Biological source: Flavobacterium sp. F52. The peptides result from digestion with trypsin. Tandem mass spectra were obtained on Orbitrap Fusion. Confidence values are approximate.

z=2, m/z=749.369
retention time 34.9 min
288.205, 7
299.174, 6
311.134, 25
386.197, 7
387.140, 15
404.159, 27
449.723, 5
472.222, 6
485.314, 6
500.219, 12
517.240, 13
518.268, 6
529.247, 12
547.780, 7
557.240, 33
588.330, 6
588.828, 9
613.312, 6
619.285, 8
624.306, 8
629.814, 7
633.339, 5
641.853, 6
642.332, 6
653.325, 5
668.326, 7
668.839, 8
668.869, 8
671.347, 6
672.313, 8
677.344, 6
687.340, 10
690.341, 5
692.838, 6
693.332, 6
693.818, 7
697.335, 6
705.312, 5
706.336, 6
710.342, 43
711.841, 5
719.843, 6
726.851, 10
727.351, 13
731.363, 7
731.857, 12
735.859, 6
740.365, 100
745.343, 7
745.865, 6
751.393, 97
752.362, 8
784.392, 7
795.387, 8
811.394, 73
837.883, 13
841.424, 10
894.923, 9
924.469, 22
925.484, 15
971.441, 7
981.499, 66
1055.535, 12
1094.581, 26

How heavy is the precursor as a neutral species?
1496.723 Da [(m/z − 1.00728) × 2].

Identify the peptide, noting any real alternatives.
QSGMLGLTGYSDLR
Probability: 99%

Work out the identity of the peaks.
288.205 → y_2
653.325 → y_5
710.342 → y_6
811.394 → y_7
924.469 → y_8
981.499 → y_9
1094.581 → y_10
613.312 → y_11++
404.159 → b_4
517.240 → b_5
687.340 → b_7
386.197 → y_3-NH3
693.332 → y_6-NH3
387.140 → b_4-NH3
500.219 → b_5-NH3
557.240 → b_6-NH3
740.365 → precursor-H2O++